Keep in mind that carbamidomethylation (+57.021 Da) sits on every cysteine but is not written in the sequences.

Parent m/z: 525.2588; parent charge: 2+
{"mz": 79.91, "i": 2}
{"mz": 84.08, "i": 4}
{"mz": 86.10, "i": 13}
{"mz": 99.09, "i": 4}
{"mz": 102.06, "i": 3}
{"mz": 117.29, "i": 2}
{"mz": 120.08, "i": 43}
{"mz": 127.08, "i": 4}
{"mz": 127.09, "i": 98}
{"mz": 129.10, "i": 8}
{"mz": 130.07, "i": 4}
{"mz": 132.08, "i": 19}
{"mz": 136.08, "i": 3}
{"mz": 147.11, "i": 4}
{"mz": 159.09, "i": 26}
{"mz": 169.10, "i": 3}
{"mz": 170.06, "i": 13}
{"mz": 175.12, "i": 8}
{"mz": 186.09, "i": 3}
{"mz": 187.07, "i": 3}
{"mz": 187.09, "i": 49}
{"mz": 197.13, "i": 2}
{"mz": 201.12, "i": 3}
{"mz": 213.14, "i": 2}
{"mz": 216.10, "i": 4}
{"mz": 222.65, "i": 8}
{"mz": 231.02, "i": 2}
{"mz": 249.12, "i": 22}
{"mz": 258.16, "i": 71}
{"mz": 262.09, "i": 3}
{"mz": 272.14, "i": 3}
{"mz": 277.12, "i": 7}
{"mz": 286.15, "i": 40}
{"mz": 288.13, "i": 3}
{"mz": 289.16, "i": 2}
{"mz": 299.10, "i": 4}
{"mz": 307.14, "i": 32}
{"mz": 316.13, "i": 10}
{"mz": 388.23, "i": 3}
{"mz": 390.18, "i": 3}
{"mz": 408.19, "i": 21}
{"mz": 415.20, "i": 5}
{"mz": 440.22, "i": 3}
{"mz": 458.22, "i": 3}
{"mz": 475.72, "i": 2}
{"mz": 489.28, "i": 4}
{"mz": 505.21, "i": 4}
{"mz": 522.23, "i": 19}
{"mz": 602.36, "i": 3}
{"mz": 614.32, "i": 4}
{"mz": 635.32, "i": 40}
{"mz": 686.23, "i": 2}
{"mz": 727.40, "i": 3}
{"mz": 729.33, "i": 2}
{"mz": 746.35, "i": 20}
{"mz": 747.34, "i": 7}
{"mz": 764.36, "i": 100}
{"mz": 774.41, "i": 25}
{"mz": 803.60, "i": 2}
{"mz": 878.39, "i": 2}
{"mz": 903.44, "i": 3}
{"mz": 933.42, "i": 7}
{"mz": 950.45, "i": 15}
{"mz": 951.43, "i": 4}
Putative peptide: VWELNTCK
ID confidence: very high
Formula: C46H72N12O14S; Error: +1.8 ppm; Matched intensity: 55%; Cleavages seen: 7 of 7; Taxon: Verticillium dahliae
Fragment matches: 147.11 y1 +K, 307.14 y2 +C, 408.19 y3 +T, 522.23 y4 +N, 635.32 y5 +L, 764.36 y6 +E, 950.45 y7 +W, 475.72 y7++, 286.15 b2 +VW, 415.20 b3 +E, 129.10 y1-H2O, 390.18 y3-H2O, 505.21 y4-NH3, 746.35 y6-H2O, 747.34 y6-NH3, 933.42 y7-NH3, 258.16 a2, 216.10 NT internal, 262.09 TC internal, 288.13 WE-CO internal, 316.13 WE internal, 84.08 immonium K-NH3, 86.10 immonium L/I, 102.06 immonium E, 159.09 immonium W

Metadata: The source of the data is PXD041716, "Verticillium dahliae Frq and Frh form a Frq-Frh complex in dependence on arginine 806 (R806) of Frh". The sample derives from Verticillium dahliae JR2. Sample details: strain: JR2; material: mycelium; medium: simulated xylem medium; time: 2 days; extract: GFP pull-down eluate. Digestion enzyme: trypsin. Mass spectrometer used: Q Exactive HF. Where isotope peaks gave a fragment's charge, it was converted to its singly charged m/z.